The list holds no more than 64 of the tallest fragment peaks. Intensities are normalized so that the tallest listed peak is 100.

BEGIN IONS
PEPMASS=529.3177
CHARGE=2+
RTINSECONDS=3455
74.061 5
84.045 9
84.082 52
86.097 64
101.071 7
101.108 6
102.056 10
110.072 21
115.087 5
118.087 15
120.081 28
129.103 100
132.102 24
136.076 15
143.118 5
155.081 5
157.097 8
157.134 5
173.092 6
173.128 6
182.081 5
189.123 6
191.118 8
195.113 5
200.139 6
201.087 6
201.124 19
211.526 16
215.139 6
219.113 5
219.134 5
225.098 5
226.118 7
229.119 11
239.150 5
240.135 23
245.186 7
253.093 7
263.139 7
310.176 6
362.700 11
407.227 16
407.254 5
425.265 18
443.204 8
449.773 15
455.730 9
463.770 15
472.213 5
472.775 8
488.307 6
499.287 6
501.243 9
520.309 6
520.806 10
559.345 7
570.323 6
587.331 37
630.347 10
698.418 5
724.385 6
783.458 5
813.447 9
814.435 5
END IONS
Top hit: KEQIAKDLL (0.99)
Formula: C47H84N12O15
Monoisotopic mass: 1056.6179 Da
Error: +2.8 ppm
Backbone bonds with an ion: 5 of 8
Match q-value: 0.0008
Source protein: Mesoderm induction early response protein 2 (MIER2, Q8N344)
Species: Homo sapiens
Assignments: {"132.10": "y1", "245.19": "y2", "488.31": "y4", "559.35": "y5", "499.29": "b4", "570.32": "b5", "698.42": "b6", "813.45": "b7", "407.23": "b7^2", "463.77": "b8^2", "783.46": "y7-NH3", "240.14": "b2-H2O", "101.11": "a1", "520.31": "parent-H2O^2", "520.81": "parent-NH3^2", "84.05": "immonium E-H2O", "84.08": "immonium K-NH3", "86.10": "immonium L/I", "101.07": "immonium Q", "102.06": "immonium E"}

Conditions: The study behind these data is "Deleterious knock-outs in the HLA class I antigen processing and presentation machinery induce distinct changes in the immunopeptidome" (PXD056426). Organism: Homo sapiens. Conditions of this sample: strain: HAP1; material: cultured cells; extract: HLA class I immunopeptides (W6/32 immunoprecipitation). No protease digestion was performed before the peptides were measured. Spectra from Q Exactive HF, fragmentation method HCD.